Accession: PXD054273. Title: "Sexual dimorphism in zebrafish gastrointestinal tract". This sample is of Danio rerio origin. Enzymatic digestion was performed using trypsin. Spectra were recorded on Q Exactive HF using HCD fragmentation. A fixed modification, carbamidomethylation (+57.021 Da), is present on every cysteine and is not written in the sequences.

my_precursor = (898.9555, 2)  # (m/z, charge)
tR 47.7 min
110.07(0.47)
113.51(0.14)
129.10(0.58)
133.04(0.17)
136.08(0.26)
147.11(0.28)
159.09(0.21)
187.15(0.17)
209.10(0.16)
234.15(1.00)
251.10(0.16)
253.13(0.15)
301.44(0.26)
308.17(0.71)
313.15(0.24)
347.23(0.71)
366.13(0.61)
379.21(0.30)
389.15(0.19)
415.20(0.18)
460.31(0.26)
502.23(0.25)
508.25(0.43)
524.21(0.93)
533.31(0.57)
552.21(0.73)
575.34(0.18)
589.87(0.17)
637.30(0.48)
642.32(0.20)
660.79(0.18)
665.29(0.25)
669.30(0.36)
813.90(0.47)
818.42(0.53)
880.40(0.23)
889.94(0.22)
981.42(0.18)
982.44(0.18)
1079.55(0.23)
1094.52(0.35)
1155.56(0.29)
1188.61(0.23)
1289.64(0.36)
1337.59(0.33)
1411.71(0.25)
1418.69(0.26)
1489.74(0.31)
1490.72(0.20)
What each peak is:
immonium H	110.07
y1-H2O	129.10
y1	147.11
internal HA	209.10
y2	234.15
b3	308.17
y3	347.23
b4	379.21
y4	460.31
b5	508.25
y5	575.34
b12-NH3++	660.79
b12++	669.30
y14++	813.90
parent-H2O++	889.94
b9	981.42
b10	1094.52
y10	1188.61
y11	1289.64
b12	1337.59
y12	1418.69
y13	1489.74
Shortlist:
  LGHAETDEQLQDIISK (very high)
Modifications: none
Calculated mass: 1795.8952 Da
Error: +0.7 ppm